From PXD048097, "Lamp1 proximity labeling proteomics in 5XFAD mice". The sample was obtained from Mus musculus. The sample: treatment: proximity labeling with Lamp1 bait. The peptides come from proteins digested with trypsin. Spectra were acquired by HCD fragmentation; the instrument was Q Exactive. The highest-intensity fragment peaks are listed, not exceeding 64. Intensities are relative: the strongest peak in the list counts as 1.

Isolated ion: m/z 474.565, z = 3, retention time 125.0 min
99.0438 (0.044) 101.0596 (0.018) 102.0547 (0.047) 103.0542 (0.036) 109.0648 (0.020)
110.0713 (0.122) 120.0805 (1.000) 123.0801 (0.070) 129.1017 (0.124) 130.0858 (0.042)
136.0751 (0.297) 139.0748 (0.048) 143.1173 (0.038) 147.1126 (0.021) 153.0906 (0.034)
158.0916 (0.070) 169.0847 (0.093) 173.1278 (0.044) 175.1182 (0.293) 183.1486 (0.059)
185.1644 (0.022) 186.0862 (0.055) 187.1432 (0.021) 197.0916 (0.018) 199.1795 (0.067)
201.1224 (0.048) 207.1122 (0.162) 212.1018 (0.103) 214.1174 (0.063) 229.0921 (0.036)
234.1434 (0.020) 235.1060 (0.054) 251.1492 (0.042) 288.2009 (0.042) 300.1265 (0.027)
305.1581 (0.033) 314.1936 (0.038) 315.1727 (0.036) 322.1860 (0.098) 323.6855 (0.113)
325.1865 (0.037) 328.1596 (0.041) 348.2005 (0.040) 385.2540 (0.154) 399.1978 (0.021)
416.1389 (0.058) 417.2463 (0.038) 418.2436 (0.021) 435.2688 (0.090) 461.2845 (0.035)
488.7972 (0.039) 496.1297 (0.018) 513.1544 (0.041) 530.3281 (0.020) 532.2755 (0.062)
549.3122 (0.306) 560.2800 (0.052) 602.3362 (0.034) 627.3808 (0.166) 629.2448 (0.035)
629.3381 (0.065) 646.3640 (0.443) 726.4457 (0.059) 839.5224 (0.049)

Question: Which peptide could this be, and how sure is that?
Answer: VNNADDFPNLFR
Conf.: 0.99

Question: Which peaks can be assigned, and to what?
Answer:
120.0805 → imm. F
158.0916 → y1-17
175.1182 → y1
186.0862 → int NA
197.0916 → b2-17
212.1018 → int PN
214.1174 → b2
229.0921 → int NN
300.1265 → int NNA
305.1581 → y2-17
315.1727 → y5-17^2
322.1860 → y2
323.6855 → y5^2
325.1865 → int PNL
328.1596 → b3
399.1978 → b4
416.1389 → int NADD
418.2436 → y3-17
435.2688 → y3
549.3122 → y4
629.2448 → b6
629.3381 → y5-17
646.3640 → y5
Likely co-fragmented peptide: YAPLHLVPLIER, 3+, precursor 474.28. Ions: b2 235.1060, y3 417.2463, y4 530.3281, y5 627.3808, y6 726.4457